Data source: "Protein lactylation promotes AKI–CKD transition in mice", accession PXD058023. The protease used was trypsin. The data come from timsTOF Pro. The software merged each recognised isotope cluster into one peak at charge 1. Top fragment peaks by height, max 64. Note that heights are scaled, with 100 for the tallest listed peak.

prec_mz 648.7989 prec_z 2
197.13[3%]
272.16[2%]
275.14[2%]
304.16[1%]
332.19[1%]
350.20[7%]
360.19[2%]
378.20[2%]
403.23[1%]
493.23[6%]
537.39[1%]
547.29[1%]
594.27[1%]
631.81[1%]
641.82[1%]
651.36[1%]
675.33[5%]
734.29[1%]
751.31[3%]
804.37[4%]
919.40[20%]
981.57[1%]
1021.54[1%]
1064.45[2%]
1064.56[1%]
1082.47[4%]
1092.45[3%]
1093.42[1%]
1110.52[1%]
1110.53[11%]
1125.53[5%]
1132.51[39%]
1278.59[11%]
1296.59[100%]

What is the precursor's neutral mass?
Applying (m/z − 1.00728) × 2 yields 1295.583 Da.

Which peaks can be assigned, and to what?
y2 +ER = 304.16, y5 +ELE = 675.33, y6 +E = 804.37, y7 +D = 919.40, y8 +Y = 1082.47, b2 +K(+86.04)Y = 378.20, b3 +D = 493.23, b5 +EE = 751.31, y8-18 = 1064.45, b2-18 = 360.19, b5-17 = 734.29, a2 = 350.20, parent = 1296.59

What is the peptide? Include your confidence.
K(+86.04)YDEELEER [probable, 90%]

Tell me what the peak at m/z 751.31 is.
What appears at m/z 751.31 is b5, namely the first 5 residues (KYDEE), charge 1+.

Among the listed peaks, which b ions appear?
b2, b3 and b5.